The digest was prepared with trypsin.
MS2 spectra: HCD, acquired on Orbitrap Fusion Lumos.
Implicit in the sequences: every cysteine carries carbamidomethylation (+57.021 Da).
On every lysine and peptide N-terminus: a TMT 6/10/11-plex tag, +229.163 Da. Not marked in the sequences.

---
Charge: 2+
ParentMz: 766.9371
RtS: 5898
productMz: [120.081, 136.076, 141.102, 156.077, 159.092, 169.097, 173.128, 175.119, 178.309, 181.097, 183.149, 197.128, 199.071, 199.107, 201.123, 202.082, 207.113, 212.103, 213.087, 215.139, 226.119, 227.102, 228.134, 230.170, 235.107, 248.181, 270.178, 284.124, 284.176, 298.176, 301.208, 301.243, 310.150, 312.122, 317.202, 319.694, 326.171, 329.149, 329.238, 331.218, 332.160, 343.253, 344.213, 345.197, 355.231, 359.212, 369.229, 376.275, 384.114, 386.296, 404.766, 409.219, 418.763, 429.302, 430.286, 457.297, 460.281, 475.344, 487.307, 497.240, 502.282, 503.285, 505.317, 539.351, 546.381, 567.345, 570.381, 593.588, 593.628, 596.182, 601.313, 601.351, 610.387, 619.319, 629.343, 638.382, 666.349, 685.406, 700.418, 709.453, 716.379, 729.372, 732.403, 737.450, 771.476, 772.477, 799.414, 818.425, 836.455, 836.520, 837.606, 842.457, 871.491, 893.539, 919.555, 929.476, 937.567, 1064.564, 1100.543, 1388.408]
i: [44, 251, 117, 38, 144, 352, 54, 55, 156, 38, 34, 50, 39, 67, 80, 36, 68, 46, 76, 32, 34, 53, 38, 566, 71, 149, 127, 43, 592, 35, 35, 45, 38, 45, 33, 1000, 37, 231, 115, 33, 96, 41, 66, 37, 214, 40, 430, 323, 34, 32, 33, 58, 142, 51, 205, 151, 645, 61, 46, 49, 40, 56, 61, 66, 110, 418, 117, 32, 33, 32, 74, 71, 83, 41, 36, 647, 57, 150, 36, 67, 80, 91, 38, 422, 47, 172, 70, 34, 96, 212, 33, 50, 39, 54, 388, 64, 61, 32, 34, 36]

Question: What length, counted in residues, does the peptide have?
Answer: Its length is 12 residues.

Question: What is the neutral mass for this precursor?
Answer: 1531.860 Da; that is (m/z − 1.00728) times 2.

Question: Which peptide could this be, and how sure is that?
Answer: VTHAVVTVPAYF (0.99)

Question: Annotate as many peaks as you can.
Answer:
* 120.08 = Imm-F
* 136.08 = Imm-Y
* 230.17 = intact tag
* 298.18 = internal TVP
* 301.24 = a1
* 310.15 = internal THA
* 329.15 = y2
* 329.24 = b1
* 332.16 = internal PAY
* 409.22 = internal THAV
* 418.76 = b6++
* 430.29 = b2
* 460.28 = b7-H2O++
* 497.24 = y4
* 539.35 = a3
* 567.35 = b3
* 610.39 = a4
* 638.38 = b4
* 709.45 = a5
* 737.45 = b5
* 836.52 = b6
* 919.56 = b7-H2O
* 937.57 = b7